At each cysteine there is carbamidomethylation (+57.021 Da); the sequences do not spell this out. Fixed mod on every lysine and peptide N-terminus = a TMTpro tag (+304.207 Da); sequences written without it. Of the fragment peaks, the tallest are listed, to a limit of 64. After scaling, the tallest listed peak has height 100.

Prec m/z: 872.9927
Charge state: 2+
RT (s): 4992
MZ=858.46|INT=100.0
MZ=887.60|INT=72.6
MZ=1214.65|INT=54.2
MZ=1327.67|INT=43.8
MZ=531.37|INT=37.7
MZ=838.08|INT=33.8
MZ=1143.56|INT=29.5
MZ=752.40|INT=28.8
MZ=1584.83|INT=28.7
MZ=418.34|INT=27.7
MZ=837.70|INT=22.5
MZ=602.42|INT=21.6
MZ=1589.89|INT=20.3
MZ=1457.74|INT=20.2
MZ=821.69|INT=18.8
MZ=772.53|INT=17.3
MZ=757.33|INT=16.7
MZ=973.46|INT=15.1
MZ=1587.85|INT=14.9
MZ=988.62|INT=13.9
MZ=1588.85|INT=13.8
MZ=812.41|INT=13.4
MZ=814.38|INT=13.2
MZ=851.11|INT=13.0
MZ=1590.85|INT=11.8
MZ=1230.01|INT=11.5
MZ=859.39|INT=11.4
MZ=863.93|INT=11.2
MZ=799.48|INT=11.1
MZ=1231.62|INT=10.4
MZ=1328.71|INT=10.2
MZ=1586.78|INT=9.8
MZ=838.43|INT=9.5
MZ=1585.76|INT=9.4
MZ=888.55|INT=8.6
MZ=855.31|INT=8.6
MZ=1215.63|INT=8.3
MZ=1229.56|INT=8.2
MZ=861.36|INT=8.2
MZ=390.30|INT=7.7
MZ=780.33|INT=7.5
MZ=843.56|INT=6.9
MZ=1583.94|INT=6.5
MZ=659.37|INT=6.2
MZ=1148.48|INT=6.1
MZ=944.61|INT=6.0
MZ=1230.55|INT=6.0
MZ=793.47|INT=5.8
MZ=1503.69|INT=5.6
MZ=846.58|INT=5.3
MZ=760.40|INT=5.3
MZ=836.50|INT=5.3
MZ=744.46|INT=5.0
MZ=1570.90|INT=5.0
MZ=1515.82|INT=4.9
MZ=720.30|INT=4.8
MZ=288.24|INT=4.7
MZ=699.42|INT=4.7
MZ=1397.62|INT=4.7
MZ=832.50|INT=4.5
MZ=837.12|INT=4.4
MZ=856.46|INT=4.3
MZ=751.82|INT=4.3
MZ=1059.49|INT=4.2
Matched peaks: 288.24: y2, 757.33: y7, 858.46: y8, 973.46: y9, 1143.56: y11, 1214.65: y12, 1327.67: y13, 418.34: b1, 602.42: b3, 659.37: b4, 772.53: b5, 887.60: b6, 988.62: b7, 1457.74: b12, 1570.90: b13, 390.30: a1, 744.46: a5, 531.37: b2 or y5, 863.93: precursor-H2O^2+, 859.39: y8 13C, 888.55: b6 13C, 1215.63: y12 13C
First choice: LLAGLDTPEGGELR
Assignment confidence: 99%
Mods: only the fixed ones | Monoisotopic mass: 1743.9692 Da | Mass error: +1.0 ppm | Protein's organism: Streptomyces formicae | Residues whose order the peaks leave open: P8-E12

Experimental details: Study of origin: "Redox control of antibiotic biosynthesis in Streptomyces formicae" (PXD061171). Taxon: Streptomyces formicae. Experimental condition: material: whole-cell biomass; medium: SFM agar; time: 5 days growth. Digest: trypsin. Instrument = Orbitrap Eclipse; fragmentation = CID. The fragment scans are low resolution (about ±0.5 m/z).